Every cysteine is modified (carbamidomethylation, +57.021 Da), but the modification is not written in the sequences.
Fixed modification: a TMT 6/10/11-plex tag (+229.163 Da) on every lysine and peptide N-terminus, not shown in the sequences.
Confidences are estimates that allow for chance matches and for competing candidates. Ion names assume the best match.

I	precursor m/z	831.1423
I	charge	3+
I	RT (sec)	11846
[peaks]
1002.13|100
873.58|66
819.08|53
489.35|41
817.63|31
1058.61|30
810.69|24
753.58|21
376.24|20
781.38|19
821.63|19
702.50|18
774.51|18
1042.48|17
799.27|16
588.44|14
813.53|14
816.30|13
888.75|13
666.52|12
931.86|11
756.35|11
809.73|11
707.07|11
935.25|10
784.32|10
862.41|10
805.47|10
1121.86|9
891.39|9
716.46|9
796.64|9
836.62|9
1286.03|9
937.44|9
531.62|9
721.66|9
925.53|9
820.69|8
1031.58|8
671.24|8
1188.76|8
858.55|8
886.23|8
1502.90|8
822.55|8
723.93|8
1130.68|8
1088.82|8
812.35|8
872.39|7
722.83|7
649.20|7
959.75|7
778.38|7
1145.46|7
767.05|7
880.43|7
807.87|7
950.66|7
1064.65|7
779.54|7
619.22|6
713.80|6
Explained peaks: 376.24 (y1 +K), 489.35 (y2 +I), 716.46 (y4 +QV), 817.63 (y5 +T), 1088.82 (y8 +GTI), 774.51 (b6), 873.58 (b7 +V), 1188.76 (b10 +PAF), 702.50 (b12 2+ +NT), 781.38 (b14 2+ +GT), 888.75 (b16 2+ +IT), 1002.13 (b18 2+ +QV), 1058.61 (b19 2+ +I), 588.44 (b4 or y3)
Leading candidate: SPSSSVVPAFNTGTITQVIK
Est. probability: 99%
Precursor error: -2.0 ppm
Protein's organism: Rattus norvegicus
Observed mass: 2490.405 Da

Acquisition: Organism of origin: Rattus norvegicus. Recorded for this sample: strain: Han Wistar (RjHan:WI); time: 12 weeks on diet; diet: CDAA and CSAA animals mixed in one TMT plex. The digesting enzyme was trypsin. Acquisition details: instrument Orbitrap Fusion Lumos, fragmentation CID. Expect fragment mass errors of up to 0.5 m/z.